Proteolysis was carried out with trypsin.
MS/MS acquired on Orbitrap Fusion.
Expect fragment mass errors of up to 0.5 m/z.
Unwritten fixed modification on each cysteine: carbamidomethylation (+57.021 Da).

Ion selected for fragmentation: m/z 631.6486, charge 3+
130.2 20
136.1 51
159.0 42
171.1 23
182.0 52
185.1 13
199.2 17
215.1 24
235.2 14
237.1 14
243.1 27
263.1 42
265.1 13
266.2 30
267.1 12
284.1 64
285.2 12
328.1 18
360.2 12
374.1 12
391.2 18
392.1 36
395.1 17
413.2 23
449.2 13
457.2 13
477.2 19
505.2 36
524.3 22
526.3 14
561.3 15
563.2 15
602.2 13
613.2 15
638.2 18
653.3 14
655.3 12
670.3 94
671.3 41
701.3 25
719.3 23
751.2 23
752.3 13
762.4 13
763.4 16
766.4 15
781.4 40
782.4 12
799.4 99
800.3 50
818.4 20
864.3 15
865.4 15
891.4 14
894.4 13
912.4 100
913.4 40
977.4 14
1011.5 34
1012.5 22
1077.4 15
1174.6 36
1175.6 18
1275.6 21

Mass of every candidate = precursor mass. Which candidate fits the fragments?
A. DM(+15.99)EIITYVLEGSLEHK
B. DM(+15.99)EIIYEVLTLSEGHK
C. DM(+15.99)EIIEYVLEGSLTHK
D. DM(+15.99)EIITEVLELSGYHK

Candidate A, DM(+15.99)EIITYVLEGSLEHK. b and y ions with a match: 16 for A, 11 for B, 7 for C and 9 for D.

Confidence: firm, 99%
Ions assigned: y(8) at 912.4, y(7) at 799.4, y(6) at 670.3, y(2) at 284.1, immonium Y at 136.1, y(7) M+1 at 800.3, b(2) at 263.1, y(6) M+1 at 671.3, y(8) M+1 at 913.4, b(3) at 392.1, y(10) at 1174.6, b(4) at 505.2, y(9) at 1011.5, y(2)-H2O at 266.2, b(6)-H2O at 701.3, b(6) at 719.3, y(3) at 413.2, y(9) M+1 at 1012.5, y(11) at 1275.6, a(4) at 477.2, y(10) M+1 at 1175.6, y(11)(2+) at 638.2, y(3)-H2O at 395.1, y(5) at 613.2, b(7)-H2O at 864.3, y(6)-NH3 at 653.3, y(4) at 526.3, b(3)-H2O at 374.1